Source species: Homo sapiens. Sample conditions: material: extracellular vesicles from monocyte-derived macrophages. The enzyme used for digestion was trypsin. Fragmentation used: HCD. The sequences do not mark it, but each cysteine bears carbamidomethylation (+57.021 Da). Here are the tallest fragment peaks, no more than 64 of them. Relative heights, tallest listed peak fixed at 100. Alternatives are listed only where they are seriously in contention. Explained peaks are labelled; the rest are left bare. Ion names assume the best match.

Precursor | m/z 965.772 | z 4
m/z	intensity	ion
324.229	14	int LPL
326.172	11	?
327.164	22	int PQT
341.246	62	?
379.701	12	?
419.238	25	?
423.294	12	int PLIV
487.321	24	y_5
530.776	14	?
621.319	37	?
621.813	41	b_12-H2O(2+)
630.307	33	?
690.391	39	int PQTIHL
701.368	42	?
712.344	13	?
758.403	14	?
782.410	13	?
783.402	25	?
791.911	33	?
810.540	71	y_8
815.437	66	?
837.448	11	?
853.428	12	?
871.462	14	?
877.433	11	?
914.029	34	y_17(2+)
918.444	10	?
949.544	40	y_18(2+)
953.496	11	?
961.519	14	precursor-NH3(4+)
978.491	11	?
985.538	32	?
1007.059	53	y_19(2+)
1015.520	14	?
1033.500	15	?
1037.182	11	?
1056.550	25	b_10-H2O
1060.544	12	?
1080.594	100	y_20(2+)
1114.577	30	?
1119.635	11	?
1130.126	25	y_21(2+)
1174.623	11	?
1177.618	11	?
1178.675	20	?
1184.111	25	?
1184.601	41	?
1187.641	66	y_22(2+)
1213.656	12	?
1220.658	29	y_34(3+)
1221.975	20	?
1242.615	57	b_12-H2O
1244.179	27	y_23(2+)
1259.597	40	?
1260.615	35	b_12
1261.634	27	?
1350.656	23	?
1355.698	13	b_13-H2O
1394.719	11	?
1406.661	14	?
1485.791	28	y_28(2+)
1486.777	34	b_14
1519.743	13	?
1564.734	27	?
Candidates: {"Q(deam)APQTIHLPSGEILDVFDAAERYQQAGLPLIVLAGK": "moderate", "QAPQ(deam)TIHLPSGEILDVFDAAERYQQAGLPLIVLAGK": "very weak"}
Too few site-determining ions to place the modification firmly.